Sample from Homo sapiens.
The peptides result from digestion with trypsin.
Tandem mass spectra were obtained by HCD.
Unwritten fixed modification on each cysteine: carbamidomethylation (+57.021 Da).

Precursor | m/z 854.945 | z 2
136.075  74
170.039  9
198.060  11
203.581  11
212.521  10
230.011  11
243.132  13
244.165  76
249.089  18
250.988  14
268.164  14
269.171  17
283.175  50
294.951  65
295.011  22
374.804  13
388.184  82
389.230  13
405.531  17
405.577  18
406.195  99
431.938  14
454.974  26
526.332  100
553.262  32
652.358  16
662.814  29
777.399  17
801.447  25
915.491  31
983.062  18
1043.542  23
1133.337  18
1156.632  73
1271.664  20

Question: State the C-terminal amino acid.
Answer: That is lysine (K).

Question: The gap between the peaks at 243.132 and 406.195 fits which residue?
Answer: gap=163.063; residue=tyrosine (Y); residue mass=163.063

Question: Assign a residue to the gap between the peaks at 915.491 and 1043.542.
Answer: Between the peaks lies a gap of 128.051, matching glutamine (Q), for which the residue mass is 128.059.

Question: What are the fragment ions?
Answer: 244.165 y2, 526.332 y5, 801.447 y8, 915.491 y9, 1043.542 y10, 1156.632 y11, 652.358 y12^2, 777.399 y14^2, 243.132 b2, 406.195 b3, 553.262 b4, 388.184 b3-18, 283.175 int. PGK, 136.075 imm Y

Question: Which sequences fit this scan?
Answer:
1. (ac)-LSYFLQNSSTPGKPK (99%)

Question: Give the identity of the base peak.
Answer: At m/z 526.332: y5, corresponding to the last 5 residues (PGKPK), charge 1+.

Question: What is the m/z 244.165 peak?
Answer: The signal at m/z 244.165 is annotated y2: the last 2 residues (PK), charge 1+.

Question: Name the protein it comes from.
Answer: Regulator of G-protein signaling 2 (RGS2, P41220), residues 45 to 59.

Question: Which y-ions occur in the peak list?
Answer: y2, y5, y8, y9, y10, y11, y12 and y14.